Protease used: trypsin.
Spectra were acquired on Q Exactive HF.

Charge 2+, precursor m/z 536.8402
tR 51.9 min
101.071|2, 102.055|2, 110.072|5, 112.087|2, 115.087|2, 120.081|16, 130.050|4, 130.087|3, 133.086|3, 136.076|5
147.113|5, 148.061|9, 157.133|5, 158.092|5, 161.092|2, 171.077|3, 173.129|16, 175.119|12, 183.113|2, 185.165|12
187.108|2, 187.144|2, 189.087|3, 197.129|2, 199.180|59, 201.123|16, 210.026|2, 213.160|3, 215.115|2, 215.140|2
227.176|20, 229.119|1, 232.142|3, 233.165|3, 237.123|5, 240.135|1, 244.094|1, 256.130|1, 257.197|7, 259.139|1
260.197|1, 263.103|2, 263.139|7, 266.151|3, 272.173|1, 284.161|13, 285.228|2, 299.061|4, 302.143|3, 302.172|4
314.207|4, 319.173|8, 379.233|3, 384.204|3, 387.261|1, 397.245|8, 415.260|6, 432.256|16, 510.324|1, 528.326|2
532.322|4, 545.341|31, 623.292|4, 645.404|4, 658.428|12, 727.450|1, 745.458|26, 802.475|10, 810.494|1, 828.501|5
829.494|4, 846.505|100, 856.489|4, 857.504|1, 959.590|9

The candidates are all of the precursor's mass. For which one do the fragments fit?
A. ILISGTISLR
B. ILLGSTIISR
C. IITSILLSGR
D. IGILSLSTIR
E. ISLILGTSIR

C - IITSILLSGR.

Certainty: near certain
Interpreted peaks:
m/z 846.505: y8
m/z 199.180: a2
m/z 545.341: y5
m/z 745.458: y7
m/z 227.176: b2
m/z 201.123: SI internal
m/z 432.256: y4
m/z 173.129: SI-CO internal
m/z 284.161: ITS-H2O internal
m/z 175.119: y1
m/z 658.428: y6
m/z 959.590: y9
m/z 319.173: y3
m/z 397.245: b4-H2O
m/z 415.260: b4
m/z 158.092: y1-NH3
m/z 828.501: y8-H2O
m/z 302.172: ITS internal
m/z 314.207: SIL internal
m/z 302.143: y3-NH3
m/z 232.142: y2
m/z 171.077: TS-H2O internal
m/z 189.087: TS internal
m/z 215.115: y2-NH3
m/z 215.140: IT internal
m/z 528.326: parent-NH3²⁺
m/z 187.144: IT-CO internal
m/z 112.087: imm R-NH3
m/z 197.129: IT-H2O internal
m/z 161.092: TS-CO internal
m/z 183.113: SI-H2O internal
m/z 510.324: b5-H2O
m/z 727.450: y7-H2O
m/z 387.261: a4